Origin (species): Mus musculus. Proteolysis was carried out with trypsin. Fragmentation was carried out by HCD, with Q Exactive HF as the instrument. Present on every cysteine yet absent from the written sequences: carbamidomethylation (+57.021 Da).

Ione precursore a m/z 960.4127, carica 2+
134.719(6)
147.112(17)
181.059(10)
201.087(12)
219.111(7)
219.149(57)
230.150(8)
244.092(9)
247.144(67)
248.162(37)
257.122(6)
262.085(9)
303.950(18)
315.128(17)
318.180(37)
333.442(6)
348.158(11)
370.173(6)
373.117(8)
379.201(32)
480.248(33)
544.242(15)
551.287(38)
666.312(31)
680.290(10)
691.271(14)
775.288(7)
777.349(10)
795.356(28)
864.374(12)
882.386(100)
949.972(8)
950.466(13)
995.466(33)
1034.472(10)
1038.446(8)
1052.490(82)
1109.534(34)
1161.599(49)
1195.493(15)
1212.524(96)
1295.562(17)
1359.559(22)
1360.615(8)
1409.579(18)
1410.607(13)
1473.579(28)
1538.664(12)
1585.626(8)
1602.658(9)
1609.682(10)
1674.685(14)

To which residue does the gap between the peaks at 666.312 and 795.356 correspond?
The residue mass of glutamate (E) is 129.043, which matches the gap of 129.044.

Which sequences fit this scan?
VFAENM(+15.99)CGLSEDATMTK
Assignment confidence: high

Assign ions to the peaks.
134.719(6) none
147.112(17) y1
181.059(10) none
201.087(12) internal-AE
219.111(7) internal-FA
219.149(57) a2
230.150(8) y2-H2O
244.092(9) internal-EN
247.144(67) b2
248.162(37) y2
257.122(6) none
262.085(9) internal-NM(+15.99)
303.950(18) none
315.128(17) internal-AEN
318.180(37) b3
333.442(6) none
348.158(11) internal-FAE
370.173(6) none
373.117(8) none
379.201(32) y3
480.248(33) y4
544.242(15) b5-NH3
551.287(38) y5
666.312(31) y6
680.290(10) y12^2
691.271(14) b6-NH3
775.288(7) none
777.349(10) y7-H2O
795.356(28) y7
864.374(12) y8-H2O
882.386(100) y8
949.972(8) none
950.466(13) none
995.466(33) y9
1034.472(10) y10-H2O
1038.446(8) b9
1052.490(82) y10
1109.534(34) none
1161.599(49) none
1195.493(15) y11-NH3
1212.524(96) y11
1295.562(17) y12-CH4SO
1359.559(22) y12
1360.615(8) none
1409.579(18) none
1410.607(13) none
1473.579(28) none
1538.664(12) none
1585.626(8) y14-NH3
1602.658(9) y14
1609.682(10) y15-CH4SO
1674.685(14) none

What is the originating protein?
Myosin-binding protein C, slow-type (Mybpc1, A0A571BEN1), residues 974 to 990.

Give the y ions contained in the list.
y1, y2, y3, y4, y5, y6, y7, y8, y9, y10, y11, y12 and y14.

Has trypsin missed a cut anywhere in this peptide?
Count: 0.

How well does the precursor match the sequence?
Calculated m/z 960.4128 implies an error of -0.1 ppm.